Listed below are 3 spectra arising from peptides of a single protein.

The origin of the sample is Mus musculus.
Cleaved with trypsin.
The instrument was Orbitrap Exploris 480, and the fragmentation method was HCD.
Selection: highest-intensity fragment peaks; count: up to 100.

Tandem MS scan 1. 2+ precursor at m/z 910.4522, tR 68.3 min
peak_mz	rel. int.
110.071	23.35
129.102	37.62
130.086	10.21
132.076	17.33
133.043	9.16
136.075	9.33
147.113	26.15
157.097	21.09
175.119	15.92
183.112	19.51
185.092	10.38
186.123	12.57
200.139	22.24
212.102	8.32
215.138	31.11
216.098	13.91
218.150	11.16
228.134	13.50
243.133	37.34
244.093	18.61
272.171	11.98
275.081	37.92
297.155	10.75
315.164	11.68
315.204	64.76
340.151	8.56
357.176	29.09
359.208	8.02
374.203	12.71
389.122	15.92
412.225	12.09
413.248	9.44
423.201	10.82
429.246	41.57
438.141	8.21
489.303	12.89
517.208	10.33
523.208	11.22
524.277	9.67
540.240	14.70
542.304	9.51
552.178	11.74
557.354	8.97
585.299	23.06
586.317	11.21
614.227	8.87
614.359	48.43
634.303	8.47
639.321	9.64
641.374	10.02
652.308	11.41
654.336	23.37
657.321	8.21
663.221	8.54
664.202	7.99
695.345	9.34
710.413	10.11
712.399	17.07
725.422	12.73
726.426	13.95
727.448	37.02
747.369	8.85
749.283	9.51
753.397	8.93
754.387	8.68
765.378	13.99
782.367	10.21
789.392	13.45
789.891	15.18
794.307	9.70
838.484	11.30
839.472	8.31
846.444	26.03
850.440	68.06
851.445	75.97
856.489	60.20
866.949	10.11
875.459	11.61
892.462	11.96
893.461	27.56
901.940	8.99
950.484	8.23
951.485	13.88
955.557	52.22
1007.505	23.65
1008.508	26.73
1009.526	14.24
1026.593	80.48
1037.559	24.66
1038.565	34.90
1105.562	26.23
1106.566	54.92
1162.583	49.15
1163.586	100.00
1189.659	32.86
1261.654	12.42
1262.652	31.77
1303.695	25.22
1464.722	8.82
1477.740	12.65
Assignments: y1 +K 147.113, y2 +A 218.150, y3 +P 315.204, y4 +N 429.246, y6 +GK 614.359, y7 +L 727.448, y8 +E 856.489, y9 +V 955.557, y10 +A 1026.593, y11 +Y 1189.659, y12 +N 1303.695, y14^2 +NC(cam) 789.392, b2 +LE 243.133, b3 +N 357.176, b4 +C(cam) 517.208, b6 +NY 794.307, y1-H2O 129.102, y1-NH3 130.086, y2-H2O 200.139, y4-NH3 412.225, y7-NH3 710.413, y8-H2O 838.484, y8-NH3 839.472, b3-NH3 340.151, b5-NH3 614.227, a2 215.138, prec-NH3^2 901.940, internal NC(cam)N 389.122, internal LGKN 413.248, internal C(cam)NY 438.141, imm C(cam) 133.043, imm Y 136.075, y14^2 M+1 789.891
Proposed peptide: LENC(cam)NYAVELGKNPAK 0.99

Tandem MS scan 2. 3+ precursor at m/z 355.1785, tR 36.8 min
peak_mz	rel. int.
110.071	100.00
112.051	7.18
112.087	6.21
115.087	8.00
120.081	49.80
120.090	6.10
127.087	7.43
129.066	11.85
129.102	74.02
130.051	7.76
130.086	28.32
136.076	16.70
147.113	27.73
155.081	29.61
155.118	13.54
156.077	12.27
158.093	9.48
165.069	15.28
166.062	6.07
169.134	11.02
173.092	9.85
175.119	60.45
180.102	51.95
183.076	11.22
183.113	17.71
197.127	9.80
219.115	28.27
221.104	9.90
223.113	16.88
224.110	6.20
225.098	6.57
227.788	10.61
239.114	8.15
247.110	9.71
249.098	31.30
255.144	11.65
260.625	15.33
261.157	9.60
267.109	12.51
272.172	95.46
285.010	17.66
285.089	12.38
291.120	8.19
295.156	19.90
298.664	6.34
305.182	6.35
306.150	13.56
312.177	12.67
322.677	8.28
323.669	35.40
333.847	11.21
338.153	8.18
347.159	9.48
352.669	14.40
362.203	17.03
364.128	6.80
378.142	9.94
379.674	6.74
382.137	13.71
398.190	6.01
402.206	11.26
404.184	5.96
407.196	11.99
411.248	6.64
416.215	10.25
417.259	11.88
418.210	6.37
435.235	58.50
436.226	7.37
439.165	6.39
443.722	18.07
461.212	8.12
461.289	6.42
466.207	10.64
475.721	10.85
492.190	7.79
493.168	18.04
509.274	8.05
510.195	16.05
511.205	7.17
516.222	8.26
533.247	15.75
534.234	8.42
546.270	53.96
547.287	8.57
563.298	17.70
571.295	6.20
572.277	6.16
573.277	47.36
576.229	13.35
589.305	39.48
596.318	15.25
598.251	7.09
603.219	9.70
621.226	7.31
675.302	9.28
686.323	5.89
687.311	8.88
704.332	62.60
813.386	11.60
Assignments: y1 +K 147.113, y2 +N 261.157, y3 +R 417.259, y5 +GD 589.305, y5^2 295.156, y6 +D 704.332, y6^2 352.669, y7^2 +V 402.206, y8^2 +M(ox) 475.721, y1-H2O 129.102, y1-NH3 130.086, y5-H2O 571.295, y5-NH3 572.277, y6-H2O 686.323, y6-NH3 687.311, y8-CH4SO^2 443.722, b2-CH4SO 197.127, prec-CH4SO^3 333.847, imm R-NH3 112.087
Proposed peptide: LM(ox)VDGDRNK 0.99

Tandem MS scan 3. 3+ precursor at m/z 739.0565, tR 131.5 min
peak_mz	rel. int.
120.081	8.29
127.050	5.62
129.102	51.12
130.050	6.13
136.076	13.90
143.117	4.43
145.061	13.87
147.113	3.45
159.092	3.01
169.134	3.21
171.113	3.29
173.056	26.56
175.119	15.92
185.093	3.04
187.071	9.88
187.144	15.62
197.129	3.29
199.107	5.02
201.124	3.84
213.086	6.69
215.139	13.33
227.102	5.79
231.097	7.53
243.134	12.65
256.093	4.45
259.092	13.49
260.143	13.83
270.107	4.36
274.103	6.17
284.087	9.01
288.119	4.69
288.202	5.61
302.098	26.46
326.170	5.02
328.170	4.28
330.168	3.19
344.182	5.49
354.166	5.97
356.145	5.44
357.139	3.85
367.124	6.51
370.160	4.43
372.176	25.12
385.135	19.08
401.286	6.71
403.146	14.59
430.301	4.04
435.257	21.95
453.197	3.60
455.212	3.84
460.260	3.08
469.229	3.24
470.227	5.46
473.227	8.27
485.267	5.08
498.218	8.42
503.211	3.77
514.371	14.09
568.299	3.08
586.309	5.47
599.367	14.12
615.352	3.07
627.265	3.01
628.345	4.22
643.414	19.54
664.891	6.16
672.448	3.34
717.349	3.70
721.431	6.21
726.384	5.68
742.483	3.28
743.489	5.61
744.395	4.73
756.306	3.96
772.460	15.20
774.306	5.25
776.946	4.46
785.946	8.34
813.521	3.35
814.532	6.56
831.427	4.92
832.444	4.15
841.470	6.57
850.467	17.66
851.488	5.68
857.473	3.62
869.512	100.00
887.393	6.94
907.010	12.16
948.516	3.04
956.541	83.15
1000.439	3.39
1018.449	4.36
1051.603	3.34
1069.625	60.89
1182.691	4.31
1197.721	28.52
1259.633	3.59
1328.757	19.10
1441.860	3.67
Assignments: y1 +R 175.119, y2 +L 288.202, y3 +L 401.286, y4 +L 514.371, y5 +E 643.414, y6 +E 772.460, y7 +P 869.512, y7^2 435.257, y8 +S 956.541, y9 +L 1069.625, y10 +K 1197.721, y10^2 599.367, y11 +M 1328.757, y11^2 664.891, y12 +L 1441.860, y12^2 721.431, y13^2 +E 785.946, y14^2 +E 850.467, y15^2 +L 907.010, b2 +DG 173.056, b3 +E 302.098, b4 +T 403.146, b7 +LEE 774.306, b8 +L 887.393, b9 +M 1018.449, b11 +KL 1259.633, y7-H2O 851.488, y9-H2O 1051.603, y13-H2O^2 776.946, y14-H2O^2 841.470, b3-H2O 284.087, b4-H2O 385.135, b5-H2O 498.218, b6-H2O 627.265, b7-H2O 756.306, b9-H2O 1000.439, a2 145.061, a3 274.103, internal SP 185.093, internal GE 187.071, internal TL-CO 187.144, internal TL-H2O 197.129, internal PE-CO 199.107, internal LS 201.124, internal ET-H2O 213.086, internal TL 215.139, internal PE 227.102, internal ET 231.097, internal LE 243.134, internal EE 259.092, internal MK 260.143, internal GET-H2O 270.107, internal GET 288.119, internal ETL-H2O 326.170, internal ETL 344.182, internal LEE-H2O 354.166, internal PEE 356.145, internal LEE 372.176, internal MKLS 460.260, internal PEEL 469.229, internal ETLE 473.227
Proposed peptide: DGETLEELMKLSPEELLLR 0.99

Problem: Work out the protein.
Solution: Plastin-3 (Pls3, Q99K51).

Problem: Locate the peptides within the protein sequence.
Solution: LMVDGDRNK (60-68), DGETLEELMKLSPEELLLR (257-275), LENCNYAVELGKNPAK (460-475).

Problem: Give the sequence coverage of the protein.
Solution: Residues covered: 44; residues in the protein: 630; coverage: 7%.